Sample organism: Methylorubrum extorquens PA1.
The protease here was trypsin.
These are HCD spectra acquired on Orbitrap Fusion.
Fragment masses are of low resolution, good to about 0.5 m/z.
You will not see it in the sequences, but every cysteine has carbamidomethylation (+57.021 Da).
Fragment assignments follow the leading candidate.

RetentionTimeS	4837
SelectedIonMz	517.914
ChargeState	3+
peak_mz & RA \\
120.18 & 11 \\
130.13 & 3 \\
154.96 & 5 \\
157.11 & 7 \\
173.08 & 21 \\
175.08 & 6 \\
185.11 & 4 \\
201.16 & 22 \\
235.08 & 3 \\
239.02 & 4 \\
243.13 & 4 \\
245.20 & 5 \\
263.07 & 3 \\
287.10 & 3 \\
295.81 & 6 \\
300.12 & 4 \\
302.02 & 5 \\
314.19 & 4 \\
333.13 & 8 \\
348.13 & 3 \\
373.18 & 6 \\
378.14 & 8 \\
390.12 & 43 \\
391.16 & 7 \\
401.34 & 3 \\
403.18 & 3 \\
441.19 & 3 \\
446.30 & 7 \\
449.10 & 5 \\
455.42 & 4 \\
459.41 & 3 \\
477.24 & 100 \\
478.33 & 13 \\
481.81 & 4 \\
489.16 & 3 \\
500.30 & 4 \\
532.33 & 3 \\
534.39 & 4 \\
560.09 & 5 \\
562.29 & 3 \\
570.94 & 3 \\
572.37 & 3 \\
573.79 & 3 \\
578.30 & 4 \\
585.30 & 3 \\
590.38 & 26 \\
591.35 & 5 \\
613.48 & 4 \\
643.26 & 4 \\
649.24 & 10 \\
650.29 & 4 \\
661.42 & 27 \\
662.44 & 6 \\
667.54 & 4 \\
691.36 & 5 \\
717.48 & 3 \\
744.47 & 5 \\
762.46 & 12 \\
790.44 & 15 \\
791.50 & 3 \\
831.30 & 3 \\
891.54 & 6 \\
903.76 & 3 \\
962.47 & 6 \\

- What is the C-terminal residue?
  R = arginine.

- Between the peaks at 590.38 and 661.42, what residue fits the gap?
  They sit 71.04 apart, and that matches alanine (A) (residue mass 71.04).

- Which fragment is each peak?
  y1 +R 175.08
y3 +AS 333.13
y4 +G 390.12
y5 +S 477.24
y6 +L 590.38
y7 +A 661.42
y8 +E 790.44
b2 +AE 201.16
b3 +F 348.13
b5 +DD 578.30
b6 +A 649.24
b7 +L 762.46
b8 +E 891.54
b9 +A 962.47
y1-H2O 157.11
y2-NH3 245.20
y6-H2O 572.37
a2 173.08
immonium F 120.18
y4 iso1 391.16
y5 iso1 478.33
y6 iso1 591.35
b6 iso1 650.29
y7 iso1 662.44
y8 iso1 791.50

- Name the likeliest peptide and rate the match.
  AEFDDALEALSGASR [near certain]